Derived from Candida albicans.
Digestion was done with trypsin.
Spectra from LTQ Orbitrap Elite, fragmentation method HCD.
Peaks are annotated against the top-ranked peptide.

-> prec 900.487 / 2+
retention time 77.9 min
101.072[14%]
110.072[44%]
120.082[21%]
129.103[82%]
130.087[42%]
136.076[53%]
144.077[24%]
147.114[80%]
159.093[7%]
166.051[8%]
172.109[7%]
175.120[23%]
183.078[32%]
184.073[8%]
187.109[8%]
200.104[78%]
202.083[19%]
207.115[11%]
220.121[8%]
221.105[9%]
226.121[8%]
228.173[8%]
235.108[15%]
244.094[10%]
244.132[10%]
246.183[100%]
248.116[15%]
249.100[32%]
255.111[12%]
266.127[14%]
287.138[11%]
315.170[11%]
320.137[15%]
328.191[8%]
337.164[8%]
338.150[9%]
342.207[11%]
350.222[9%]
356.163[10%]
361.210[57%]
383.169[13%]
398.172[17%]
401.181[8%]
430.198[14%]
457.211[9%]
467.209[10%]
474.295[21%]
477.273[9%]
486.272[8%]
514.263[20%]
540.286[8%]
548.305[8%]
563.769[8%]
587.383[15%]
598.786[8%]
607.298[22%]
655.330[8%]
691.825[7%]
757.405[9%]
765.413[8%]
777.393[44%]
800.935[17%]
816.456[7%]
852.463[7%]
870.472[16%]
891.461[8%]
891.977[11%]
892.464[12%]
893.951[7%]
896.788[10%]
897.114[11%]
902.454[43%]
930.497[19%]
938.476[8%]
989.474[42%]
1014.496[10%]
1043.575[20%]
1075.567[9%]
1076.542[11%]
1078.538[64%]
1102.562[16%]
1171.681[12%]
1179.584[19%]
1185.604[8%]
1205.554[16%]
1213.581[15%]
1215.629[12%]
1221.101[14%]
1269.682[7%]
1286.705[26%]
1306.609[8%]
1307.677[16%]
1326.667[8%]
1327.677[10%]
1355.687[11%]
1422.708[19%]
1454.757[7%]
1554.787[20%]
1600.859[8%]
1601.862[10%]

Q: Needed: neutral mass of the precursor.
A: The calculation (m/z − 1.00728) × 2 returns 1798.959 Da.

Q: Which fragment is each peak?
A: 147.11 y1 +K; 246.18 y2 +V; 361.21 y3 +D; 474.30 y4 +I; 587.38 y5 +L; 816.46 y7 +ND; 930.50 y8 +N; 1043.58 y9 +L; 1171.68 y10 +K; 1286.71 y11 +D; 1600.86 y14 +SNL; 800.94 y14++; 200.10 b2 +AQ; 287.14 b3 +S; 401.18 b4 +N; 514.26 b5 +L; 870.47 b8 +DKL; 1213.58 b11 +NND; 607.30 b11++; 1326.67 b12 +L; 1554.79 b14 +ID; 129.10 y1-H2O; 130.09 y1-NH3; 228.17 y2-H2O; 1269.68 y11-NH3; 183.08 b2-NH3; 383.17 b4-H2O; 852.46 b8-H2O; 598.79 b11-NH3++; 655.33 b12-NH3++; 172.11 a2; 486.27 a5; 891.98 parent-NH3++; 184.07 int. SN-H2O; 202.08 int. SN; 244.13 int. DK; 315.17 int. SNL; 328.19 int. IDV; 342.21 int. DLI; 430.20 int. SNLD; 457.21 int. LNND; 101.07 imm(Q); 1327.68 b12 iso1; 1601.86 y14 iso1

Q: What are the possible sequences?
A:
- AQSNLDKLNNDLIDVK (99%)

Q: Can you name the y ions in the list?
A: y1, y2, y3, y4, y5, y7, y8, y9, y10, y11 and y14.

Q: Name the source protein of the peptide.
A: Protein transport protein SEC22 (SEC22, A0A1D8PSL3), residues 130 to 145.

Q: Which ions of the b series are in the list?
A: b2, b3, b4, b5, b8, b11, b12 and b14.

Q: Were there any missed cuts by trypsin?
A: Yes: after K7 (1 in all).